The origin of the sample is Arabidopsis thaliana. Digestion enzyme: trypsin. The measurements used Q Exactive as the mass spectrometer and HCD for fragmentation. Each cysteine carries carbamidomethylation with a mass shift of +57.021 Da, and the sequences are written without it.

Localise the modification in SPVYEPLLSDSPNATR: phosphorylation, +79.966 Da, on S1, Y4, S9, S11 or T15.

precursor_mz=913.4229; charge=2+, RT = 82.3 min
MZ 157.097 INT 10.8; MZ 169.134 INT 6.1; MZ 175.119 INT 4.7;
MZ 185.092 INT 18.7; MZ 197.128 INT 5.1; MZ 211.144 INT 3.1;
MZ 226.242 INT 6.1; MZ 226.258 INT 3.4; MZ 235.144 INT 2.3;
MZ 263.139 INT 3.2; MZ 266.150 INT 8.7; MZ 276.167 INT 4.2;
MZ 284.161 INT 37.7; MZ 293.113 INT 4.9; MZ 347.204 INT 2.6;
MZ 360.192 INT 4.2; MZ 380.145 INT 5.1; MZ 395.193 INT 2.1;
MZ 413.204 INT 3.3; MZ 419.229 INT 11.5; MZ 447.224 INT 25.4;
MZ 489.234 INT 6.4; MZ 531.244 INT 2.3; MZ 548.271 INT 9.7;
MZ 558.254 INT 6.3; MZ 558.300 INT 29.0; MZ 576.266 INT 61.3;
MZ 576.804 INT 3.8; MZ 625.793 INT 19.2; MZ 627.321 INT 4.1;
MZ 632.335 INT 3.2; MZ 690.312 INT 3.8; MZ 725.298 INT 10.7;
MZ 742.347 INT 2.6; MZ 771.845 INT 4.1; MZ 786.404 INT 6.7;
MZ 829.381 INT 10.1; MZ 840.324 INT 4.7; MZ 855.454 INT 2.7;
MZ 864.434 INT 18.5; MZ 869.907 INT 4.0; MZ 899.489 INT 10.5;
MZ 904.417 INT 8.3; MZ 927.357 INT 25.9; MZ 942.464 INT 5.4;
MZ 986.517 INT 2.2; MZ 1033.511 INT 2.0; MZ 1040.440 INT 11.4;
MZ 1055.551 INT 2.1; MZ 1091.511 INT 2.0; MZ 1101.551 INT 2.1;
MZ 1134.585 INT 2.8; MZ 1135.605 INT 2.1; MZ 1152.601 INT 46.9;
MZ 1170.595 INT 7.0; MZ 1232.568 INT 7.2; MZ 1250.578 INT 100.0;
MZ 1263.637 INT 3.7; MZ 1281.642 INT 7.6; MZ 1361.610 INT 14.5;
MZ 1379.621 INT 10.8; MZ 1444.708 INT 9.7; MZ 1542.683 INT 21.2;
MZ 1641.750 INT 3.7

A fit to y6 at 725.298, y7 at 840.324 and b9 at 986.517 is obtained with S11 and not with S9. When tested against y2 at 276.167, y3 at 347.204 and y5 at 558.300, the placement at S11 holds and the placement at T15 does not. The modification must be on S11, not on Y4, to fit b5 at 576.266, y8 at 927.357 and y11 at 1250.578. The modification lies on S11, hence SPVYEPLLSDS[Phospho]PNATR.

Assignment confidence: 0.99
Marked peaks:
157.097,a2
169.134,internal PV-CO
175.119,y1
185.092,b2
197.128,internal PV
211.144,internal PL
235.144,internal VY-CO
263.139,internal VY
266.150,b3-H2O
276.167,y2
284.161,b3
293.113,internal YE
347.204,y3
360.192,internal PVY
419.229,a4
447.224,b4
489.234,internal PVYE
548.271,a5
558.254,b5-H2O
558.300,y5
576.266,b5
576.804,y11-H3PO4²⁺
625.793,y11²⁺
627.321,y6-H3PO4
690.312,y12²⁺
725.298,y6
742.347,y7-H3PO4
771.845,y13²⁺
786.404,b7
829.381,y8-H3PO4
840.324,y7
864.434,parent-H3PO4²⁺
869.907,y15²⁺
899.489,b8
904.417,parent-H2O²⁺
927.357,y8
942.464,y9-H3PO4
986.517,b9
1040.440,y9
1055.551,y10-H3PO4
1101.551,b10
1152.601,y11-H3PO4
1232.568,y11-H2O
1250.578,y11
1281.642,y12-H3PO4
1361.610,y12-H2O
1379.621,y12
1444.708,y13-H3PO4
1542.683,y13
1641.750,y14